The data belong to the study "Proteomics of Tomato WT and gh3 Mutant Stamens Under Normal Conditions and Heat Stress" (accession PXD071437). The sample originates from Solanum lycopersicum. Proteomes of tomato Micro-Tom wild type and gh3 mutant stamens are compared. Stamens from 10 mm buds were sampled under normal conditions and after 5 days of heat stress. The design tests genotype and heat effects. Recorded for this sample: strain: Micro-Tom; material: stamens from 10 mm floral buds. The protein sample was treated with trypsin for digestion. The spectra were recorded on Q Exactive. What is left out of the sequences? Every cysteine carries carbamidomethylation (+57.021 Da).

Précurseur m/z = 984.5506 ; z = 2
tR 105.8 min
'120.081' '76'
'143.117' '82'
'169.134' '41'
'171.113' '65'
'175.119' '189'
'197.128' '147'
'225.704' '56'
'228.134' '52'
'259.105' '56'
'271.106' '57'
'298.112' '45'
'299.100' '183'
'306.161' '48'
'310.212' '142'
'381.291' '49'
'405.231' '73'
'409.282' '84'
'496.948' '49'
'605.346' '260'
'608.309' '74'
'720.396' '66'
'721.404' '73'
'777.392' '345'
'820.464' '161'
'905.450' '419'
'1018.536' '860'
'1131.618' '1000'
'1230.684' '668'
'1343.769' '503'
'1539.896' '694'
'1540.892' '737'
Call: GIGNSPVLVILQGDSLVMR
Posterior probability: 0.99
Runners-up: none in contention
Elemental formula: C86H150N24O26S
Error: -0.4 ppm
Backbone bonds with an ion: 13 of 18
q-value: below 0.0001
Organism: Solanum lycopersicum
Peaks accounted for:
- a2, 143.117
- int. PV-CO, 169.134
- b2, 171.113
- y1, 175.119
- int. PV, 197.128
- b3, 228.134
- int. GNS, 259.105
- y2, 306.161
- int. PVL, 310.212
- y3, 405.231
- int. PVLV, 409.282
- y5, 605.346
- b7-NH3, 608.309
- b8-H2O, 720.396
- y7, 777.392
- b9-NH3, 820.464
- y8, 905.450
- y9, 1018.536
- y10, 1131.618
- y11, 1230.684
- y12, 1343.769
- y14, 1539.896
- y14+i, 1540.892